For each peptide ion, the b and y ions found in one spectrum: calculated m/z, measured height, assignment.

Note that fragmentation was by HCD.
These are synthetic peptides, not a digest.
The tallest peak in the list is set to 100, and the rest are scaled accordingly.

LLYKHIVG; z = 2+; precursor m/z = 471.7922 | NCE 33
#1 {175.108, 60} "y2"
#2 {227.175, 57} "b2"
#3 {288.192, 4} "y3"
#4 {328.200, 17} "b5 2+"
#5 {358.708, 14} "y6 2+"
#6 {384.742, 11} "b6 2+"
#7 {390.239, 11} "b3"
#8 {415.250, 22} "y7 2+"
#9 {425.251, 69} "y4"
#10 {434.276, 4} "b7 2+"
#11 {518.334, 17} "b4"
#12 {553.346, 29} "y5"
#13 {655.393, 100} "b5"
#14 {716.409, 67} "y6"
#15 {768.477, 50} "b6"
#16 {829.493, 21} "y7"

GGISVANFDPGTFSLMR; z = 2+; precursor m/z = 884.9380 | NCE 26
#1 {175.119, 5} "y1"
#2 {228.134, 5} "b3"
#3 {306.159, 6} "y2"
#4 {315.166, 11} "b4"
#5 {414.235, 10} "b5"
#6 {419.243, 2} "y3"
#7 {485.272, 7} "b6"
#8 {506.276, 7} "y4"
#9 {599.315, 5} "b7"
#10 {653.344, 8} "y5"
#11 {678.324, 2} "y12 2+"
#12 {727.858, 2} "y13 2+"
#13 {746.383, 11} "b8"
#14 {754.392, 2} "y6"
#15 {771.375, 5} "y14 2+"
#16 {811.413, 4} "y7"
#17 {827.917, 2} "y15 2+"
#18 {856.427, 20} "y16 2+"
#19 {861.410, 13} "b9"
#20 {908.466, 100} "y8"
#21 {1023.493, 45} "y9"
#22 {1170.561, 27} "y10"
#23 {1284.604, 38} "y11"
#24 {1355.641, 45} "y12"
#25 {1454.710, 5} "y13"
#26 {1541.742, 2} "y14"

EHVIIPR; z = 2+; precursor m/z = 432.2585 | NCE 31
#1 {175.119, 10} "y1"
#2 {267.109, 52} "b2"
#3 {272.172, 26} "y2"
#4 {366.177, 18} "b3"
#5 {367.737, 20} "y6 2+"
#6 {385.256, 21} "y3"
#7 {479.261, 1} "b4"
#8 {498.340, 87} "y4"
#9 {597.408, 100} "y5"
#10 {734.467, 1} "y6"

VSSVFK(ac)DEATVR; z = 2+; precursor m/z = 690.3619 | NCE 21
#1 {175.119, 16} "y1"
#2 {187.108, 11} "b2"
#3 {274.140, 8} "b3"
#4 {274.187, 9} "y2"
#5 {373.208, 12} "b4"
#6 {375.235, 16} "y3"
#7 {446.272, 11} "y4"
#8 {504.261, 31} "y8 2+"
#9 {520.277, 10} "b5"
#10 {553.796, 17} "y9 2+"
#11 {575.315, 8} "y5"
#12 {597.312, 44} "y10 2+"
#13 {640.828, 19} "y11 2+"
#14 {805.409, 6} "b7"
#15 {860.447, 47} "y7"
#16 {934.452, 3} "b8"
#17 {1005.489, 5} "b9"
#18 {1007.516, 100} "y8"
#19 {1106.584, 13} "y9"
#20 {1193.616, 17} "y10"
#21 {1205.605, 2} "b11"
#22 {1280.648, 3} "y11"

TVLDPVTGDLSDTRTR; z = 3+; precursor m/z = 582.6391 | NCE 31
#1 {175.119, 2} "y1"
#2 {201.123, 24} "b2"
#3 {267.161, 3} "y4 2+"
#4 {314.207, 2} "b3"
#5 {424.733, 6} "y7 2+"
#6 {429.234, 2} "b4"
#7 {510.757, 2} "y9 2+"
#8 {533.315, 5} "y4"
#9 {561.281, 9} "y10 2+"
#10 {610.815, 4} "y11 2+"
#11 {659.341, 100} "y12 2+"
#12 {716.855, 21} "y13 2+"
#13 {773.397, 50} "y14 2+"
#14 {783.425, 2} "b8"
#15 {848.458, 3} "y7"

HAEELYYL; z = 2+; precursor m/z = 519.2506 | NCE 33
#1 {132.102, 73} "y1"
#2 {209.103, 36} "b2"
#3 {295.165, 46} "y2"
#4 {338.146, 14} "b3"
#5 {372.172, 8} "b6 2+"
#6 {467.188, 53} "b4"
#7 {580.273, 100} "b5"
#8 {743.336, 82} "b6"
#9 {906.399, 8} "b7"

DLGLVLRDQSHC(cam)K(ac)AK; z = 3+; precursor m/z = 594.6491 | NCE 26
#1 {147.113, 1} "y1"
#2 {229.118, 9} "b2"
#3 {286.140, 11} "b3"
#4 {399.224, 4} "b4"
#5 {450.721, 2} "y7 2+"
#6 {548.286, 2} "y4"
#7 {586.285, 3} "y9 2+"
#8 {642.828, 14} "y10 2+"
#9 {685.345, 2} "y5"
#10 {692.362, 33} "y11 2+"
#11 {748.904, 11} "y12 2+"
#12 {772.377, 1} "y6"
#13 {777.414, 100} "y13 2+"
#14 {782.899, 1} "b13 2+"
#15 {818.417, 2} "b14 2+"
#16 {882.504, 2} "b8"

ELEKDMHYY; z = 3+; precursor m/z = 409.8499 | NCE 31
#1 {182.081, 100} "y1"
#2 {243.134, 9} "b2"
#3 {345.145, 68} "y2"
#4 {428.687, 41} "y6 2+"
#5 {442.203, 1} "b7 2+"
#6 {482.203, 38} "y3"
#7 {493.208, 12} "y7 2+"
#8 {523.734, 4} "b8 2+"
#9 {549.750, 4} "y8 2+"
#10 {613.244, 16} "y4"
#11 {615.298, 1} "b5"
#12 {728.271, 35} "y5"
#13 {856.366, 6} "y6"
#14 {985.408, 1} "y7"

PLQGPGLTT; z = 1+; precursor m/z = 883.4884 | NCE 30
#1 {211.144, 29} "b2"
#2 {339.203, 50} "b3"
#3 {396.224, 22} "b4"
#4 {488.271, 100} "y5"
#5 {545.293, 78} "y6"
#6 {550.298, 24} "b6"
#7 {663.382, 52} "b7"
#8 {673.352, 21} "y7"
#9 {764.430, 25} "b8"

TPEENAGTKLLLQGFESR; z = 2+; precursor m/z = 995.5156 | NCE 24
#1 {175.119, 45} "y1"
#2 {262.151, 48} "y2"
#3 {571.236, 55} "b5"
#4 {595.283, 67} "y5"
#5 {642.273, 48} "b6"
#6 {723.342, 64} "y6"
#7 {767.423, 42} "y14 2+"
#8 {831.944, 97} "y15 2+"
#9 {836.426, 79} "y7"
#10 {896.465, 97} "y16 2+"
#11 {928.437, 42} "b9"
#12 {944.992, 100} "y17 2+"
#13 {949.510, 67} "y8"
#14 {1062.594, 61} "y9"
#15 {1154.605, 67} "b11"
#16 {1190.689, 48} "y10"
#17 {1267.689, 39} "b12"
#18 {1348.758, 85} "y12"
#19 {1419.795, 42} "y13"